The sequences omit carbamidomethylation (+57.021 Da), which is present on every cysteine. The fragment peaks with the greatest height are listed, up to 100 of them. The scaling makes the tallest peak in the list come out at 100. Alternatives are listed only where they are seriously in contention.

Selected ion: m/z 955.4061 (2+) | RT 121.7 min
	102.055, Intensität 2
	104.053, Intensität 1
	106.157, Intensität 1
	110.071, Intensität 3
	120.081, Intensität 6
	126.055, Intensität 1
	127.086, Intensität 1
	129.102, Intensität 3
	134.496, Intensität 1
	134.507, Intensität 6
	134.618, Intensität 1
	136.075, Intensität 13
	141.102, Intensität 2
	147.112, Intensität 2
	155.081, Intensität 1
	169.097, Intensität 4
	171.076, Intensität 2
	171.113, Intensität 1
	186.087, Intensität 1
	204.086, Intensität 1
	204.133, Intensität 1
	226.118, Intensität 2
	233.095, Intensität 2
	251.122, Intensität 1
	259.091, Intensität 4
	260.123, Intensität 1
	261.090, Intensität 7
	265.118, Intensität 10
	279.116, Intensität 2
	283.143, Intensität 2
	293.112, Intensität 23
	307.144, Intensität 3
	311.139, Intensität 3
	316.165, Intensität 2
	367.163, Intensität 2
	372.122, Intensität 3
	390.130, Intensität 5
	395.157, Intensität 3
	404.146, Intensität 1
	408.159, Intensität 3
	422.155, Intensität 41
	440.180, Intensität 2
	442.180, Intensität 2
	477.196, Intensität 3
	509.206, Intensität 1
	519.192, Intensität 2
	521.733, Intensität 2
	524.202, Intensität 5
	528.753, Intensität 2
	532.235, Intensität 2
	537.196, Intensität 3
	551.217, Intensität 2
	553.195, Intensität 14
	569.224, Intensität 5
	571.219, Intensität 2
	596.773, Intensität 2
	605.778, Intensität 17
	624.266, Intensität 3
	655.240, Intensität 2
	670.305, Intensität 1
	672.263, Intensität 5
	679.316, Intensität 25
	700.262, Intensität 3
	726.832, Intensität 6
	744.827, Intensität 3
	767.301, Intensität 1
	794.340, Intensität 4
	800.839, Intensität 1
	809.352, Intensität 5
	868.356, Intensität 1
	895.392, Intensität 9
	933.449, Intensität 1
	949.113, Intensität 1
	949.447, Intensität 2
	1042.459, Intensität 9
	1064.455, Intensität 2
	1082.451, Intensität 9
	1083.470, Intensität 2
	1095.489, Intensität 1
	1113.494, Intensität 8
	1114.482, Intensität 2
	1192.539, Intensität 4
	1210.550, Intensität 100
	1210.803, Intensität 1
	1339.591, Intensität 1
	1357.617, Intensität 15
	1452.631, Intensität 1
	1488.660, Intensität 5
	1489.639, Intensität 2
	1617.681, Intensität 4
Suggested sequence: YEEMFPAFTDSRECK
Probability: 99%
PTMs: only the fixed ones | Error: -2.4 ppm | Intensity explained: 79% | Backbone bonds with an ion: 11 of 14 | Protein match: Beta-soluble NSF attachment protein (NAPB, Q9H115) | Residues: 228-242
Peaks accounted for:
* 147.112 = y1
* 307.144 = y2
* 679.316 = y5
* 794.340 = y6
* 895.392 = y7
* 1042.459 = y8
* 521.733 = y8²⁺
* 1113.494 = y9
* 1210.550 = y10
* 605.778 = y10²⁺
* 1357.617 = y11
* 1488.660 = y12
* 744.827 = y12²⁺
* 809.352 = y13²⁺
* 293.112 = b2
* 422.155 = b3
* 553.195 = b4
* 700.262 = b5
* 868.356 = b7
* 129.102 = y1-H2O
* 1095.489 = y9-H2O
* 1192.539 = y10-H2O
* 596.773 = y10-H2O²⁺
* 670.305 = y11-H2O²⁺
* 800.839 = y13-NH3²⁺
* 404.146 = b3-H2O
* 265.118 = a2
* 672.263 = a5
* 141.102 = int. PA-CO
* 169.097 = int. PA
* 233.095 = int. EM-CO
* 251.122 = int. MF-CO
* 259.091 = int. EE
* 261.090 = int. EM
* 279.116 = int. MF
* 316.165 = int. FPA
* 372.122 = int. EEM-H2O
* 390.130 = int. EEM
* 408.159 = int. EMF
* 532.235 = int. PAFTD
* 537.196 = int. EEMF
* 102.055 = immonium E
* 104.053 = immonium M
* 120.081 = immonium F
* 136.075 = immonium Y

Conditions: The sample comes from Homo sapiens. Sample details: material: brain; extract: sarkosyl-insoluble fraction; method: label-free LC-MS/MS, Q Exactive Plus. Digestion protease: trypsin. Fragmentation = HCD.